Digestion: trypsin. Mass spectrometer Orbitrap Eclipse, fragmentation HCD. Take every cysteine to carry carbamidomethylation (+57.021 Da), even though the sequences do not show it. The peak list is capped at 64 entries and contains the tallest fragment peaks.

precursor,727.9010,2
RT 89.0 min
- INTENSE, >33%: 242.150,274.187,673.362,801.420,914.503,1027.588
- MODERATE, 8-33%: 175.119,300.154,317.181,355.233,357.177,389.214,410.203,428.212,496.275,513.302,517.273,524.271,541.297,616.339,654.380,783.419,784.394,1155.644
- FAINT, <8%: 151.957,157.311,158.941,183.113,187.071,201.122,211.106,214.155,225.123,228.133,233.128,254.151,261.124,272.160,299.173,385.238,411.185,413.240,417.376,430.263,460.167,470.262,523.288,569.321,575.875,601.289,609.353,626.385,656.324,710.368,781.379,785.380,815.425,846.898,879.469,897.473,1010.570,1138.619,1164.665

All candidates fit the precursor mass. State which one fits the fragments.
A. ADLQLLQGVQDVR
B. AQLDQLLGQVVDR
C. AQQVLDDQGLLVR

Pick A, ADLQLLQGVQDVR. For the b and y ions, the match counts are 15 for A, 6 for B and 2 for C.

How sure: secure, 99%
Fragment annotation: {"175.119": "y1", "274.187": "y2", "389.214": "y3", "517.273": "y4", "616.339": "y5", "673.362": "y6", "801.420": "y7", "914.503": "y8", "1027.588": "y9", "1155.644": "y10", "187.071": "b2", "300.154": "b3", "428.212": "b4", "541.297": "b5", "654.380": "b6", "784.394": "y7-NH3", "897.473": "y8-NH3", "1138.619": "y10-NH3", "569.321": "y10-H2O(2+)", "410.203": "b4-H2O", "411.185": "b4-NH3", "523.288": "b5-H2O", "524.271": "b5-NH3", "272.160": "a3", "513.302": "a5", "626.385": "a6", "214.155": "int LQ-CO", "228.133": "int VQ", "242.150": "int LQ", "299.173": "int LQG", "355.233": "int LQL", "357.177": "int DLQ", "470.262": "int DLQL"}